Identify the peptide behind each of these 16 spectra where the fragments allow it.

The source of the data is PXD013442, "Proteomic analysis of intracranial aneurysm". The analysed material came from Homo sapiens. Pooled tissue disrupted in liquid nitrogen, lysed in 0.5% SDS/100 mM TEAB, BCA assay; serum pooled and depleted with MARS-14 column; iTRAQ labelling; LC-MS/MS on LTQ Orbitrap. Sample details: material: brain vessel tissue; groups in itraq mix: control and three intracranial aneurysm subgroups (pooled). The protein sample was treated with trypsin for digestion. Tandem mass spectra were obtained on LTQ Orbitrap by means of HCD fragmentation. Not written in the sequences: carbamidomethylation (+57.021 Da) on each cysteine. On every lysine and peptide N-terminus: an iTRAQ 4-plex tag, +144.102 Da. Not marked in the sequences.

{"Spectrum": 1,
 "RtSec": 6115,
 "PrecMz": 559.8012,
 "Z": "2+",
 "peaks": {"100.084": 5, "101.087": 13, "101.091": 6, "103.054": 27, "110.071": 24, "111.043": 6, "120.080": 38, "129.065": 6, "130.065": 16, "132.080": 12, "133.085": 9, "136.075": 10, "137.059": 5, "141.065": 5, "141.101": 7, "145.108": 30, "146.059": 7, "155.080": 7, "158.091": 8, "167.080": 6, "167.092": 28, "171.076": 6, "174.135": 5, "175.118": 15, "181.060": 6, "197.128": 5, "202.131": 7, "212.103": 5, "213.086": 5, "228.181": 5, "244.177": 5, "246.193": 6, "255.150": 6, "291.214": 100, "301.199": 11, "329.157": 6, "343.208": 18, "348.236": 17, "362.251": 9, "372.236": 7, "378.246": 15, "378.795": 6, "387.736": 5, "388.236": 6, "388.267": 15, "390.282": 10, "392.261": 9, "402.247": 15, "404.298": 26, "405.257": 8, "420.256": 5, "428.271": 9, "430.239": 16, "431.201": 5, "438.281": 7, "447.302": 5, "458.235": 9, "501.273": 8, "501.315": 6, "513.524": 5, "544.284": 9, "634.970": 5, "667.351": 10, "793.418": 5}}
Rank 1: GVSETAPASR - likely, 80%
Annotation:
cleaved tag: 145.108
y4: 430.239
y1: 175.118
b2: 301.199
y5: 501.273
y1-NH3: 158.091
b1: 202.131
b3: 388.236
a1: 174.135

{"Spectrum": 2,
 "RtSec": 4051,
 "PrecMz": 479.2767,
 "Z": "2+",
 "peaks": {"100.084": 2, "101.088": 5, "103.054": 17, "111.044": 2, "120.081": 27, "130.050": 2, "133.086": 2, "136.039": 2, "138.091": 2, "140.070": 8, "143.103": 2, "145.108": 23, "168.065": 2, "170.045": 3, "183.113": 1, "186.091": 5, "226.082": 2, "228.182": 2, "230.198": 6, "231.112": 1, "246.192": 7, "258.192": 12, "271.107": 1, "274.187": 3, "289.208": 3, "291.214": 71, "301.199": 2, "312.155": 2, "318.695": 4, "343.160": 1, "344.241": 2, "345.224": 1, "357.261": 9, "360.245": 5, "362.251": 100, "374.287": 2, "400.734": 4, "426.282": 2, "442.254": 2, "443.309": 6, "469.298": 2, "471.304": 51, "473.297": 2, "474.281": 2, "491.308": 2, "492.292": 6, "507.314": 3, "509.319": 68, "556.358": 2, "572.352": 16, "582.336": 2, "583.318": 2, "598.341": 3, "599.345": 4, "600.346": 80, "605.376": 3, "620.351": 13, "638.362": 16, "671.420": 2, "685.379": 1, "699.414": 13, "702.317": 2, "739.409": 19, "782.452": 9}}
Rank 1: unassigned

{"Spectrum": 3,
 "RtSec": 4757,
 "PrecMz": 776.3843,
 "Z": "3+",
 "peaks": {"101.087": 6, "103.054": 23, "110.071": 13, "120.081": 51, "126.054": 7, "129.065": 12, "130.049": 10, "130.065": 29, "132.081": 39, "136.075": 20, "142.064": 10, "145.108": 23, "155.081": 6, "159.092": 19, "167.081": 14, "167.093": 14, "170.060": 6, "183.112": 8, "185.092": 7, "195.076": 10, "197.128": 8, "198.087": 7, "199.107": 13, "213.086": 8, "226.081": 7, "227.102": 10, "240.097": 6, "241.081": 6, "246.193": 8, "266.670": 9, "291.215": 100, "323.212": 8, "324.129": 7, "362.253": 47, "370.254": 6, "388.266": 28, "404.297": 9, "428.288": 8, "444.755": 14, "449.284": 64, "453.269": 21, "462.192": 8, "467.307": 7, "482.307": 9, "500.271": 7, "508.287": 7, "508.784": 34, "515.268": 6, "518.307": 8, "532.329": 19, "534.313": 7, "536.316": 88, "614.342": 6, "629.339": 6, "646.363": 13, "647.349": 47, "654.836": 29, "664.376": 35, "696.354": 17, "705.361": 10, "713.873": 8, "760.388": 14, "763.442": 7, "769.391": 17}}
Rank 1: no reliable match

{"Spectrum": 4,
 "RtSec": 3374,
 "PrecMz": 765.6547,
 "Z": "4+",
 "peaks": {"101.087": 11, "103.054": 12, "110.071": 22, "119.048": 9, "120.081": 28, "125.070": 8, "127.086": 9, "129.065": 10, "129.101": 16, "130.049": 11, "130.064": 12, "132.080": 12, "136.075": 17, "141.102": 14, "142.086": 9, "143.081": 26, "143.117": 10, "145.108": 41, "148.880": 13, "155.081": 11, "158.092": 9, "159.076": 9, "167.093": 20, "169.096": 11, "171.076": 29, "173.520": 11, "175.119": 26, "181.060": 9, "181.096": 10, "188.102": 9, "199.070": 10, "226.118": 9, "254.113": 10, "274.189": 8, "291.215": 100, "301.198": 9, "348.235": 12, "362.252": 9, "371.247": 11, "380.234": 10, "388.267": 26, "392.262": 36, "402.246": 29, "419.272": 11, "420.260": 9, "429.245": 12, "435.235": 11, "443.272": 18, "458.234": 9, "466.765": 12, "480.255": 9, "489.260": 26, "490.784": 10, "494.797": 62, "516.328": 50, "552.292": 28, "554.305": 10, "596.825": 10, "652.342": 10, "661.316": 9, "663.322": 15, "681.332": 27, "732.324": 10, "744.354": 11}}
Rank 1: no reliable match

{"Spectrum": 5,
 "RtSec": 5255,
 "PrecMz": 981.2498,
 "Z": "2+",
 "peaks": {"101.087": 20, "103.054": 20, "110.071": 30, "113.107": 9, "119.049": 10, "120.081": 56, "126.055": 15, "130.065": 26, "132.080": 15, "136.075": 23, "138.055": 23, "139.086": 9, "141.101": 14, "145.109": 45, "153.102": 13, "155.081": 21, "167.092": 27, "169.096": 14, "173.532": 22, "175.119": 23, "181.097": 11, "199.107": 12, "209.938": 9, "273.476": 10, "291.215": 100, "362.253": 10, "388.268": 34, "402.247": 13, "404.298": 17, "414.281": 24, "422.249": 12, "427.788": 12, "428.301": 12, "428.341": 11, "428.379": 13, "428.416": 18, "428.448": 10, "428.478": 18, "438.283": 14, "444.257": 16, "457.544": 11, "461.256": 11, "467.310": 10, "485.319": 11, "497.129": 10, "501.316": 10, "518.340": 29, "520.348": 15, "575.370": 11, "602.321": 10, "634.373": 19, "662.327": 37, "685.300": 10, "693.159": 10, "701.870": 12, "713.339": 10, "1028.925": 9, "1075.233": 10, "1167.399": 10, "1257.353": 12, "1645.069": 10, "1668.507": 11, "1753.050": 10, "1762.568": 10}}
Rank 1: not identified

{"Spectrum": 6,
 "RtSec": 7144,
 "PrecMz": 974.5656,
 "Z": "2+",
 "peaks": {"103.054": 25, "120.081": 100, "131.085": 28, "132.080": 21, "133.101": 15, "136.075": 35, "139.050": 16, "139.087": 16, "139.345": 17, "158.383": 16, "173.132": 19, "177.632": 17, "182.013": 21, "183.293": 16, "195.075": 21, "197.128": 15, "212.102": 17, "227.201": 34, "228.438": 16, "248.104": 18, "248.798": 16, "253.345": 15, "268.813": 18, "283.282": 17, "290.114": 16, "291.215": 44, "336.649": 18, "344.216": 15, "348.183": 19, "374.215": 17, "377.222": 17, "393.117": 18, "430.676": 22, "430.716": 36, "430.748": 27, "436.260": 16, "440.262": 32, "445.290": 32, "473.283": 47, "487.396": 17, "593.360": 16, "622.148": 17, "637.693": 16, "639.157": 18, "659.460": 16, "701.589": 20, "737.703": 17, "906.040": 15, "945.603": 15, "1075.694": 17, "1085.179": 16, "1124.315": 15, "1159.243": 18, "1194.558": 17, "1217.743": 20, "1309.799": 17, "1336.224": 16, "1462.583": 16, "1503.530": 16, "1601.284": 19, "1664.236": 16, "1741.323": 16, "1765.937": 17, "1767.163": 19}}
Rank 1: unknown

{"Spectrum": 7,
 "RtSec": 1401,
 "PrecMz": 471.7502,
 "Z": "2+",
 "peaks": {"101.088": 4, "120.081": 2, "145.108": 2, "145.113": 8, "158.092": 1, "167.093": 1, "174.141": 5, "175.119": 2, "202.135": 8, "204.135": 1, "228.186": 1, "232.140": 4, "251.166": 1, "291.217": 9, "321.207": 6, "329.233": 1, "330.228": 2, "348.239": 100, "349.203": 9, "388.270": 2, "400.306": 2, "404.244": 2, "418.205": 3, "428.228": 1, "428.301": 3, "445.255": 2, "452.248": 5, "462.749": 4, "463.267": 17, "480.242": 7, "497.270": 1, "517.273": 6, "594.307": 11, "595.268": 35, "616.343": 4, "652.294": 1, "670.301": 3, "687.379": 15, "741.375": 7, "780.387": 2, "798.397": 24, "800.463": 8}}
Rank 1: GHSDQVR - unlikely, 25%
Annotation:
b1: 202.135
y6: 741.375
y4: 517.273
prec-H2O^2: 462.749
y1: 175.119
cleaved tag: 145.108
y1-NH3: 158.092

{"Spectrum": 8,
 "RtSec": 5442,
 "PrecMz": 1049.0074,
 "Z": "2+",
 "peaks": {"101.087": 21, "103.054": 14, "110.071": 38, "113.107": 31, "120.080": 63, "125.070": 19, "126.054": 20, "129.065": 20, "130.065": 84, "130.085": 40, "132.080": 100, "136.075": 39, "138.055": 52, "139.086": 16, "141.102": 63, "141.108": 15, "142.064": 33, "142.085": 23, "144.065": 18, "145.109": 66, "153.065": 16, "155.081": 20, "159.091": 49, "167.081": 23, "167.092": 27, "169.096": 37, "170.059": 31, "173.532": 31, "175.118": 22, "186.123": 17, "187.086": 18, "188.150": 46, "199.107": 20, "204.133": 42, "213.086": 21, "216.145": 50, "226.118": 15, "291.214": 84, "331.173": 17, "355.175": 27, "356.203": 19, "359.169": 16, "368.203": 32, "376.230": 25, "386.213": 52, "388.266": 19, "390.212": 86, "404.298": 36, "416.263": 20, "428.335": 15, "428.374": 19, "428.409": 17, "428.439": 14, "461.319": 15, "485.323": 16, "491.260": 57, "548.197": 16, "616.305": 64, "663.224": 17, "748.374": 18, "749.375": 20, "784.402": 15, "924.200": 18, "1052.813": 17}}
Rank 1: unknown

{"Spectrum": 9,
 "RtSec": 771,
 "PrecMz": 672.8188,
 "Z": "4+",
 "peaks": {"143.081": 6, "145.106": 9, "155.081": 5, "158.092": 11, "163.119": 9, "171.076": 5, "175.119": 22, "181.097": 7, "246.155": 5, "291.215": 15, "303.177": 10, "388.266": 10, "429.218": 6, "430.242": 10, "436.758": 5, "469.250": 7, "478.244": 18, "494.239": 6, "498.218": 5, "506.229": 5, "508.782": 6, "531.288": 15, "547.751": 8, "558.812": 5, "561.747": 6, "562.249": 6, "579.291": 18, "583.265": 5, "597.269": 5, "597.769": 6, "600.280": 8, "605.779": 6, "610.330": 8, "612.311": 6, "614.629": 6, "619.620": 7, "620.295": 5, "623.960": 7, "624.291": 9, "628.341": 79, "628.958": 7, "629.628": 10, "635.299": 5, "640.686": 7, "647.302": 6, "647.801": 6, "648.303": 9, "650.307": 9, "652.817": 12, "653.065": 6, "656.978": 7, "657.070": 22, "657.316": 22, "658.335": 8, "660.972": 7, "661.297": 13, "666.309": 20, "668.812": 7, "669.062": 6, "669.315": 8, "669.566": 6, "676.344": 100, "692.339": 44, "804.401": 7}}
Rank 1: none found

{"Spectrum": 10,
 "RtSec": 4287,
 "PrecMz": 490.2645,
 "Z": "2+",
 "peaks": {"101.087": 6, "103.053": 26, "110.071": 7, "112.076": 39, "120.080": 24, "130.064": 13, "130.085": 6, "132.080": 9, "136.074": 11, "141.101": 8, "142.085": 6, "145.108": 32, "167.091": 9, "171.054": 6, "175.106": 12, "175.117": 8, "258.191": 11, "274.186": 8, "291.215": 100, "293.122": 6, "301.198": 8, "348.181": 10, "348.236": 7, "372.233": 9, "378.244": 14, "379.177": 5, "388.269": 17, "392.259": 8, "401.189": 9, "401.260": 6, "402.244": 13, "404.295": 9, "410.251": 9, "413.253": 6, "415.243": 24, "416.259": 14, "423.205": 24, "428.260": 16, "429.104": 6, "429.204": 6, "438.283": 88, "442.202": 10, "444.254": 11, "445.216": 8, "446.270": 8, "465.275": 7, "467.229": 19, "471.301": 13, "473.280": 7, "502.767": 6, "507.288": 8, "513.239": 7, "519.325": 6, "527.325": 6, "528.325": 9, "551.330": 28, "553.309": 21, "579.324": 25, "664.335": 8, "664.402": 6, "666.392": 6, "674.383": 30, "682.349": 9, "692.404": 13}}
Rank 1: unidentified

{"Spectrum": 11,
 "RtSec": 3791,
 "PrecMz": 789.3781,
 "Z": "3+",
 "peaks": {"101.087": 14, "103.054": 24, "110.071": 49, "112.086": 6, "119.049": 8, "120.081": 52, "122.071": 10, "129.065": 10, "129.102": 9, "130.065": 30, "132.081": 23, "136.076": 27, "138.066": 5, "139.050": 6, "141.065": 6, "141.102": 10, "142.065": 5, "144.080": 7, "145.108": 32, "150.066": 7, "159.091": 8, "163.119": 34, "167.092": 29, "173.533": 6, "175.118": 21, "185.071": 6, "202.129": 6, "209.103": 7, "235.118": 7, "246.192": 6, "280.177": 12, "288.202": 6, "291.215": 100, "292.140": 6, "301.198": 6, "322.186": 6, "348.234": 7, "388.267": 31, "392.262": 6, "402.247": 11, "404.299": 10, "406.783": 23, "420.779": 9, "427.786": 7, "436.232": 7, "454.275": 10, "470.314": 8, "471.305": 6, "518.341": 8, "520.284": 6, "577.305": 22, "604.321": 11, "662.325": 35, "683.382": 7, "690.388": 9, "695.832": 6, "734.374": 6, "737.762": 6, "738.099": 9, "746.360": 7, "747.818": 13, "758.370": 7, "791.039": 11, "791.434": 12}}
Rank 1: unknown

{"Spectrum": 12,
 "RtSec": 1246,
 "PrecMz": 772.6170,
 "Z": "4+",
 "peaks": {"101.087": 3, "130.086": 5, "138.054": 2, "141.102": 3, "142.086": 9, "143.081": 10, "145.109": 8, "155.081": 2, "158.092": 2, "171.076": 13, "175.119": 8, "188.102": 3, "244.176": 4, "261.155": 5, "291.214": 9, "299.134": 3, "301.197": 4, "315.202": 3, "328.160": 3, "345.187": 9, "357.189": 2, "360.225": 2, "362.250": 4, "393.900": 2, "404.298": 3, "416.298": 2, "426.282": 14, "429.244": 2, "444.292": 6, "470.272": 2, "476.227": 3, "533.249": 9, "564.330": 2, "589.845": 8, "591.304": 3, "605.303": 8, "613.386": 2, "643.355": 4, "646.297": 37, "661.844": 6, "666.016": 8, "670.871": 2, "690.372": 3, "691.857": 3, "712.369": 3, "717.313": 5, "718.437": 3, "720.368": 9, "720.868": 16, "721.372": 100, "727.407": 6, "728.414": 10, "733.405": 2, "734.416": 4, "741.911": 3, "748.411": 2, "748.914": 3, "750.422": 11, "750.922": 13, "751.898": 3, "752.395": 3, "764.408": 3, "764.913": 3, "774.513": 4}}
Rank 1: no confident match

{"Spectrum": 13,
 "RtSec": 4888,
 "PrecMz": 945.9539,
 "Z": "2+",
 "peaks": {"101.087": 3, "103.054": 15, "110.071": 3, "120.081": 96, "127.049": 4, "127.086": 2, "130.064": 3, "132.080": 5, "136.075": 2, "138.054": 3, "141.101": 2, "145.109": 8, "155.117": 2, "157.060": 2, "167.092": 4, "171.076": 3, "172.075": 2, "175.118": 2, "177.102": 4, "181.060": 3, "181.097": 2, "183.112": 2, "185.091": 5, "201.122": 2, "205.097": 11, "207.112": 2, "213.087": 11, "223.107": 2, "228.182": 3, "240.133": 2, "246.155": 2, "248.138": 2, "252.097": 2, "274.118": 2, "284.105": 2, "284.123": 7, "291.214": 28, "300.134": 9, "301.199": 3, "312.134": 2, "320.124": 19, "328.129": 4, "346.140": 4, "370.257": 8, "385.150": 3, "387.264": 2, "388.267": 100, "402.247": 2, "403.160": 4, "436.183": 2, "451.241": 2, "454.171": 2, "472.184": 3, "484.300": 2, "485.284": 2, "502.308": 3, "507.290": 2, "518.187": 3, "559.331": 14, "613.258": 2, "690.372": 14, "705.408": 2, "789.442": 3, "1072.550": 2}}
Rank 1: no peptide assigned

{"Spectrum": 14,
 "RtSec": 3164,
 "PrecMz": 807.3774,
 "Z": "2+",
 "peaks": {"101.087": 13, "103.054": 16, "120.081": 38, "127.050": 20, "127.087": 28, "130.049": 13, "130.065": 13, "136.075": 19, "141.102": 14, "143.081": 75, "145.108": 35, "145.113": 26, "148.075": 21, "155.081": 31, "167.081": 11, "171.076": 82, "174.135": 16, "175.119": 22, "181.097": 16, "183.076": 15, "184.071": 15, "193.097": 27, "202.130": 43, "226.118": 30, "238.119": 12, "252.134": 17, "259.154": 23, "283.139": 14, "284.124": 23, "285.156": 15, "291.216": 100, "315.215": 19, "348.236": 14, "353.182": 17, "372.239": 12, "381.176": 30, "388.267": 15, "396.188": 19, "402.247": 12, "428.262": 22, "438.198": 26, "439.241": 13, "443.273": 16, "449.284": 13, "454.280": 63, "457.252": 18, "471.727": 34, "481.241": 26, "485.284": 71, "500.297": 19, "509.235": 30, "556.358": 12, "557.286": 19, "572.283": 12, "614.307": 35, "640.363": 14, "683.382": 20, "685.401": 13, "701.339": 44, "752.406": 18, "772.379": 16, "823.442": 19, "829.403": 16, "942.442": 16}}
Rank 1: no confident match

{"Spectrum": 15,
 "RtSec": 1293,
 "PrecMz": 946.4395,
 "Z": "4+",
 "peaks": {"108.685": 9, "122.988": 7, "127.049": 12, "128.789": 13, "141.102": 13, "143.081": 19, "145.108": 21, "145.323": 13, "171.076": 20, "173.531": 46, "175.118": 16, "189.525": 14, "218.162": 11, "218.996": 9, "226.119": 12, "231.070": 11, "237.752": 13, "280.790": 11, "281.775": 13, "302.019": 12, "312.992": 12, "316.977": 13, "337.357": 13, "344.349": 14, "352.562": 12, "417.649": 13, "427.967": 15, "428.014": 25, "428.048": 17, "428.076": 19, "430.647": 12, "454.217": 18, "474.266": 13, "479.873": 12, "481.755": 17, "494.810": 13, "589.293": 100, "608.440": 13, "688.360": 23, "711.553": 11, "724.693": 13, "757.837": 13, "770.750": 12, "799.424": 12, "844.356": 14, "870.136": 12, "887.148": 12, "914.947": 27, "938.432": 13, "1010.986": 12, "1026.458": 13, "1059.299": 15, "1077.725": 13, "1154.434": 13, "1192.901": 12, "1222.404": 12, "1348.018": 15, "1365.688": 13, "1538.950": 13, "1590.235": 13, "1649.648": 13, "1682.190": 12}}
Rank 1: unknown

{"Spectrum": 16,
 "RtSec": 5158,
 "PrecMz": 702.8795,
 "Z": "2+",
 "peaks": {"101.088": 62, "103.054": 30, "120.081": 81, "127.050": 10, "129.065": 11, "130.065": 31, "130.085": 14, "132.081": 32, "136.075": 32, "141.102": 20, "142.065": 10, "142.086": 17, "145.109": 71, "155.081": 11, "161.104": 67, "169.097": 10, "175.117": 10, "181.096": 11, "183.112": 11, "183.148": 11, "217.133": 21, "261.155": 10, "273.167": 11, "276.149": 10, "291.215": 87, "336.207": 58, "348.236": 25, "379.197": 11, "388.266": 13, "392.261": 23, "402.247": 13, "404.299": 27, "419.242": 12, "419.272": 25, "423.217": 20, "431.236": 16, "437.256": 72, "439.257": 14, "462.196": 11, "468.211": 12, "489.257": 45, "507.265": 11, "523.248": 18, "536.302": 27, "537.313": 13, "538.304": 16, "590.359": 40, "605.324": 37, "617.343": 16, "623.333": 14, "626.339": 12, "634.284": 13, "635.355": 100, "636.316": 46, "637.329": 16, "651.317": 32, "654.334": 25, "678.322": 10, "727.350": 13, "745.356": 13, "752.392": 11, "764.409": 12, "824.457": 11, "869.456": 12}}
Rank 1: no peptide assigned